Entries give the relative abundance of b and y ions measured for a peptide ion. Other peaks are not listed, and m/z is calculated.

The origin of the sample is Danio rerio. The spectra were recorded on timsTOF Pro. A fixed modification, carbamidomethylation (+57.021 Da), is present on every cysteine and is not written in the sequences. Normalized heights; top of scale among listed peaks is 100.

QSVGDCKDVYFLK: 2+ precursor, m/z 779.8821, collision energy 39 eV
260.1969   100 [y2]
407.2653   84 [y3]
487.2147   38 [b5]
570.3286   93 [y4]
647.2454   55 [b6]
669.3970   62 [y5]
775.3403   69 [b7]
784.4240   35 [y6]
890.3672   35 [b8]
912.5189   65 [y7]
989.4357   16 [b9]
1072.5496   33 [y8]
1152.4990   45 [b10]
1187.5765   55 [y9]
1244.5980   53 [y10]
1343.6664   18 [y11]

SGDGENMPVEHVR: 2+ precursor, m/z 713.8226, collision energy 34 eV
260.0877   12 [b3]
274.1874   24 [y2]
317.1092   30 [b4]
411.2463   49 [y3]
446.1518   56 [b5]
540.2889   27 [y4]
560.1947   44 [b6]
639.3573   45 [y5]
691.2352   47 [b7]
736.4100   100 [y6]
867.4506   60 [y7]
887.3564   58 [b9]
981.4935   44 [y8]
1016.3989   25 [b10]
1110.5360   37 [y9]

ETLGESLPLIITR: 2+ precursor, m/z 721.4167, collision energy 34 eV
231.0975   94 [b2]
276.1666   38 [y2]
344.1816   33 [b3]
389.2507   35 [y3]
401.2031   41 [b4]
502.3347   63 [y4]
530.2457   100 [b5]
615.4188   14 [y5]
617.2777   44 [b6]
712.4716   76 [y6]
730.3618   94 [b7]
825.5557   92 [y7]
912.5877   52 [y8]
1041.6302   35 [y9]
1098.6517   14 [y10]

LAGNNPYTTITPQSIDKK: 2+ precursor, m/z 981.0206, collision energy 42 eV
275.2078   49 [y2]
356.1928   95 [b4]
390.2347   68 [y3]
470.2358   83 [b5]
503.3188   63 [y4]
567.2885   49 [b6]
590.3508   24 [y5]
730.3519   100 [b7]
815.4622   88 [y7]
831.3995   49 [b8]
916.5098   34 [y8]
932.4472   17 [b9]
1029.5939   19 [y9]
1045.5312   64 [b10]
1130.6416   17 [y10]
1146.5790   32 [b11]
1231.6892   39 [y11]
1394.7526   31 [y12]
1491.8053   32 [y13]
1571.8064   61 [b15]

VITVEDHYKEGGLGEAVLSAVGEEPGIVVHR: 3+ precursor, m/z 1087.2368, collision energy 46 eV
213.1598   57 [b2]
312.1779   58 [y2]
314.2074   100 [b3]
389.2401   87 [y7 2+]
411.2463   61 [y3]
413.2758   32 [b4]
510.3147   56 [y4]
542.3184   23 [b5]
546.7935   58 [y10 2+]
596.3276   55 [y11 2+]
607.8062   56 [b10 2+]
623.3987   36 [y5]
631.8462   56 [y12 2+]
657.3454   52 [b6]
675.3622   57 [y13 2+]
680.4202   30 [y6]
731.9042   74 [y14 2+]
749.8804   12 [b14 2+]
777.4730   29 [y7]
794.4043   24 [b7]
814.4017   51 [b15 2+]
816.9570   49 [y16 2+]
849.9203   54 [b16 2+]
881.4783   40 [y17 2+]
899.4545   42 [b17 2+]
906.5156   45 [y8]
955.9965   100 [b18 2+]
957.4677   11 [b8]
995.0418   52 [y20 2+]
999.5126   30 [b19 2+]
1035.0311   45 [b20 2+]
1035.5582   45 [y9]
1084.5653   57 [b21 2+]
1085.5626   76 [b9]
1088.0739   24 [y22 2+]
1092.5796   51 [y10]
1113.0760   65 [b22 2+]
1191.6481   21 [y11]
1233.6530   88 [y24 2+]
1242.1187   40 [b24 2+]
1262.6852   39 [y12]
1290.6450   37 [b25 2+]
1302.1825   24 [y25 2+]
1349.7172   30 [y13]
1425.2321   27 [b28 2+]
1441.7322   61 [b13]
1462.8013   11 [y14]
1543.2957   15 [b30 2+]

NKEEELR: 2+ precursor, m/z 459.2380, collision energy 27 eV
243.1452   10 [b2]
288.2030   12 [y2]
372.1878   7 [b3]
417.2456   26 [y3]
501.2303   9 [b4]
546.2882   37 [y4]
630.2729   6 [b5]
675.3308   100 [y5]
743.3570   5 [b6]
803.4258   14 [y6]

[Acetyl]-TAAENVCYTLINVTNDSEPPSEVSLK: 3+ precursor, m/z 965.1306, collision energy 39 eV
215.1026   46 [b2]
286.1397   27 [b3]
347.2289   48 [y3]
415.1823   52 [b4]
428.7424   68 [y8 2+]
446.2973   42 [y4]
529.2253   34 [b5]
575.3399   11 [y5]
594.2932   9 [y11 2+]
628.2937   100 [b6]
651.3146   27 [y12 2+]
662.3719   19 [y6]
701.8384   54 [y13 2+]
751.3727   20 [y14 2+]
759.4247   36 [y7]
788.3243   23 [b7]
808.3941   38 [y15 2+]
856.4775   85 [y8]
864.9362   45 [y16 2+]
921.4782   23 [y17 2+]
951.3876   17 [b8]
985.5201   10 [y9]
1052.4353   19 [b9]
1053.5337   44 [y19 2+]
1072.5521   9 [y10]
1133.5491   30 [y20 2+]
1165.5194   50 [b10]
1187.5790   18 [y11]
1278.6035   12 [b11]
1491.7148   35 [b13]

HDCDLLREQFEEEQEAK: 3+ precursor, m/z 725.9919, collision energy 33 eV
253.0931   63 [b2]
528.1507   35 [b4]
584.2642   38 [b9 2+]
604.2937   61 [y5]
786.8410   62 [b12 2+]
851.3623   100 [b13 2+]
1015.4315   70 [b16 2+]
1019.9548   62 [y16 2+]

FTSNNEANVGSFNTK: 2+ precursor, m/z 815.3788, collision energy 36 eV
248.1605   2 [y2]
249.1234   22 [b2]
336.1554   8 [b3]
362.2034   26 [y3]
450.1983   13 [b4]
509.2718   19 [y4]
564.2413   28 [b5]
596.3038   32 [y5]
653.3253   100 [y6]
693.2839   19 [b6]
752.3937   39 [y7]
764.3210   10 [b7]
866.4366   69 [y8]
878.3639   11 [b8]
937.4738   31 [y9]
977.4323   5 [b9]
1034.4537   10 [b10]
1066.5164   24 [y10]
1121.4858   2 [b11]
1180.5593   4 [y11]
1268.5542   2 [b12]
1294.6022   7 [y12]
1381.6343   7 [y13]
1382.5972   2 [b13]

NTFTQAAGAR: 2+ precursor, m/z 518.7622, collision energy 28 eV
363.1663   34 [b3]
374.2146   22 [y4]
445.2518   91 [y5]
464.2140   22 [b4]
573.3104   100 [y6]
674.3580   75 [y7]
821.4265   66 [y8]
922.4741   31 [y9]

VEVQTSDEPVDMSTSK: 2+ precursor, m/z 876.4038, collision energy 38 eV
229.1183   36 [b2]
328.1867   29 [b3]
335.1925   98 [y3]
422.2245   48 [y4]
456.2453   59 [b4]
553.2650   52 [y5]
557.2930   64 [b5]
644.3250   39 [b6]
668.2920   43 [y6]
759.3519   24 [b7]
767.3604   39 [y7]
864.4131   100 [y8]
888.3945   32 [b8]
985.4473   39 [b9]
993.4557   62 [y9]
1108.4827   27 [y10]
1195.5146   39 [y11]
1296.5624   45 [y12]

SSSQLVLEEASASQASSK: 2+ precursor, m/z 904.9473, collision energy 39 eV
321.1768   41 [y3]
390.1619   48 [b4]
392.2140   100 [y4]
503.2460   44 [b5]
520.2725   40 [y5]
602.3144   51 [b6]
607.3046   22 [y6]
678.3417   82 [y7]
715.3985   11 [b7]
765.3737   20 [y8]
836.4108   58 [y9]
844.4411   23 [b8]
965.4534   34 [y10]
973.4836   58 [b9]
1044.5208   32 [b10]
1094.4960   11 [y11]
1207.5801   26 [y12]

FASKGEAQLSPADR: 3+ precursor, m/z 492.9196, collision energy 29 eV
229.6215   30 [y4 2+]
290.1459   31 [y2]
306.1448   8 [b3]
346.1741   44 [b7 2+]
361.1830   54 [y3]
410.2034   30 [b8 2+]
429.2274   29 [y8 2+]
434.2398   19 [b4]
458.2358   100 [y4]
466.7455   22 [b9 2+]
491.2613   14 [b5]
493.7487   15 [y9 2+]
545.2678   74 [y5]
586.3069   26 [y11 2+]
620.3038   26 [b6]
629.8229   29 [y12 2+]
658.3519   60 [y6]
665.3415   34 [y13 2+]
691.3409   18 [b7]
786.4105   13 [y7]
819.3995   65 [b8]
857.4476   12 [y8]
932.4836   6 [b9]
1043.5116   17 [y10]